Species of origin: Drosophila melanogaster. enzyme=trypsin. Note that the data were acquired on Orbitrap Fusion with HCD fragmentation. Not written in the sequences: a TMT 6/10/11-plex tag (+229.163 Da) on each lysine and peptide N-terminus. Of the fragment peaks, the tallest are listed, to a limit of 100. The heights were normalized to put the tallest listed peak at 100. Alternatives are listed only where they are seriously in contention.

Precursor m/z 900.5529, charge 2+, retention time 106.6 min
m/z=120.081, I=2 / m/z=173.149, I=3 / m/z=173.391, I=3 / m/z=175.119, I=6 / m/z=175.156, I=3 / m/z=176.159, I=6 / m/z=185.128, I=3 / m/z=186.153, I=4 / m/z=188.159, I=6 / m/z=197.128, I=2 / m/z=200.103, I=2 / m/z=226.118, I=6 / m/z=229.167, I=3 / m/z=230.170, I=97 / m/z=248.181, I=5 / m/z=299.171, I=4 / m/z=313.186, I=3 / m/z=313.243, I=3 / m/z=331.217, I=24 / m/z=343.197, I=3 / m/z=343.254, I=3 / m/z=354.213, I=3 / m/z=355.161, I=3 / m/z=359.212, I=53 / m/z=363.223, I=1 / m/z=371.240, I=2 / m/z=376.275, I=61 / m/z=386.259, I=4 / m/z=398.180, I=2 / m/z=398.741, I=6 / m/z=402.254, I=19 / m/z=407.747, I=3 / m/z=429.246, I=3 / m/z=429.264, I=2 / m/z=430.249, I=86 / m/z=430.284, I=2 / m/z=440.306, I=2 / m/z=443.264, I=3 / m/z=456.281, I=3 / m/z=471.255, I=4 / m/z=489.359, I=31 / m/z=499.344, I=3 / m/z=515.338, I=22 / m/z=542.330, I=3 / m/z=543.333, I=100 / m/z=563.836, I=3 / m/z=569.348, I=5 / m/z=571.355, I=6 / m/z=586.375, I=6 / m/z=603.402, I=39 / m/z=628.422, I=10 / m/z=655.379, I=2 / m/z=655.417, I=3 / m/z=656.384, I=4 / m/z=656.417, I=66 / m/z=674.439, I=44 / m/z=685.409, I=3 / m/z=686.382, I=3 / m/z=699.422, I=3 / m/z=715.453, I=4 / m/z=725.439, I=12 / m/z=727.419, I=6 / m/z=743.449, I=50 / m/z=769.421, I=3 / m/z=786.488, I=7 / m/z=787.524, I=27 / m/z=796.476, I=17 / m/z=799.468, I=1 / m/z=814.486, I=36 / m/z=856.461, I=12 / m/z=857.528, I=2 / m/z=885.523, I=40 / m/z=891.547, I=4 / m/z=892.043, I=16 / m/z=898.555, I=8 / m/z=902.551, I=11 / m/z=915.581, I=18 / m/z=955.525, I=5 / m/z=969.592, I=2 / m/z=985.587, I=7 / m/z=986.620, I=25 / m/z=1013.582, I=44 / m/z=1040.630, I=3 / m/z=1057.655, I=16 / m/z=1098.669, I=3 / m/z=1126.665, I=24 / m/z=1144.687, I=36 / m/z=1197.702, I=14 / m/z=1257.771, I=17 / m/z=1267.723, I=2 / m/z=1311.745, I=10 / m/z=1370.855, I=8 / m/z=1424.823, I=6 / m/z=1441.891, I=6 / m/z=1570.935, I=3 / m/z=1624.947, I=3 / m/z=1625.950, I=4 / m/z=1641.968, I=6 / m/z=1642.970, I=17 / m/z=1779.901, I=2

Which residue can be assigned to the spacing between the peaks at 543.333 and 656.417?
Delta = 113.084; match: leucine or isoleucine (L/I) (residue mass 113.084).

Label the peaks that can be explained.
376.275 is y1 +K, 489.359 is y2 +L, 603.402 is y3 +N, 674.439 is y4 +A, 787.524 is y5 +L, 915.581 is y6 +Q, 986.620 is y7 +A, 1057.655 is y8 +A, 1144.687 is y9 +S, 1257.771 is y10 +L, 1370.855 is y11 +L, 1441.891 is y12 +A, 359.212 is b1 +E, 430.249 is b2 +A, 543.333 is b3 +L, 656.417 is b4 +L, 743.449 is b5 +S, 814.486 is b6 +A, 885.523 is b7 +A, 1013.582 is b8 +Q, 1126.665 is b9 +L, 1197.702 is b10 +A, 1311.745 is b11 +N, 1424.823 is b12 +L, 586.375 is y3-NH3, 898.555 is y6-NH3, 969.592 is y7-NH3, 1040.630 is y8-NH3, 563.836 is y9-H2O++, 725.439 is b5-H2O, 796.476 is b6-H2O, 331.217 is a1, 402.254 is a2, 515.338 is a3, 628.422 is a4, 715.453 is a5, 786.488 is a6, 857.528 is a7, 985.587 is a8, 1098.669 is a9, 891.547 is precursor-H2O++, 892.043 is precursor-NH3++, 185.128 is internal-AL, 200.103 is internal-AQ, 299.171 is internal-LAN, 313.186 is internal-AQL, 343.197 is internal-LSAA, 230.170 is cleaved tag

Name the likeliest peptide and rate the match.
EALLSAAQLANLK 99%

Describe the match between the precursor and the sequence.
The error is -0.5 ppm, given a calculated m/z of 900.5534.

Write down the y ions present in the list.
y1, y2, y3, y4, y5, y6, y7, y8, y9, y10, y11 and y12.